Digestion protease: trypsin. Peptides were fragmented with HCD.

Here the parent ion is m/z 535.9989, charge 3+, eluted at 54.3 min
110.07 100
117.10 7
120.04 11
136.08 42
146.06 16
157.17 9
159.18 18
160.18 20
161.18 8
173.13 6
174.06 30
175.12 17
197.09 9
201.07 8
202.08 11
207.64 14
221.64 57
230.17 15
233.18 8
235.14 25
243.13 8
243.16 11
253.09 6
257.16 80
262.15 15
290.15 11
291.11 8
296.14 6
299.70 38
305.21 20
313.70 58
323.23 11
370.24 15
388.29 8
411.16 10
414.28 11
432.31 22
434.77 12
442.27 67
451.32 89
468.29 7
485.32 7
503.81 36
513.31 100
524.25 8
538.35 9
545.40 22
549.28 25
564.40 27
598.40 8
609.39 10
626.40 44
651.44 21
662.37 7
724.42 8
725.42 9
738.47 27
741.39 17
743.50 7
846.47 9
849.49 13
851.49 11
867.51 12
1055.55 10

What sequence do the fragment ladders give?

The uncharged mass of the precursor at m/z 535.9989 (3+) is 1604.975 Da.

From the C-terminus, the y series, with water plus one proton (19.018) as its origin:
y1 451.32: +432.30 = K(+304.21)
y2 564.40: +113.08 = L/I
y3 651.44: +87.04 = S
y4 738.47: +87.03 = S
y5 867.51: +129.04 = E
Last y ion to whole peptide (MH+): 738.47 = unidentified residues

We read the b series from the N-terminus, starting from a proton (1.007):
b1 442.27: +441.26 = H with the terminal +304.21
b2 513.31: +71.04 = A
b3 626.40: +113.09 = L/I

Across the two ladders, b 626.40 to the complement of y 867.51: 113.08 = L/I

Peptide match [+304.2071]-HALLESSLK[+304.2071]; calc. mass 1604.975 Da. The masses do not tell L from I, so that choice is not read from the ladders.

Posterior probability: 0.99
Peaks accounted for: 110.07 immonium H, 221.64 b1^2+, 243.13 int LE, 257.16 b2^2+, 305.21 tag ion, 313.70 b3^2+, 370.24 b4^2+, 414.28 a1, 434.77 b5^2+, 442.27 b1, 451.32 y1, 485.32 a2, 513.31 b2, 564.40 y2, 598.40 a3, 626.40 b3, 651.44 y3, 738.47 y4, 867.51 y5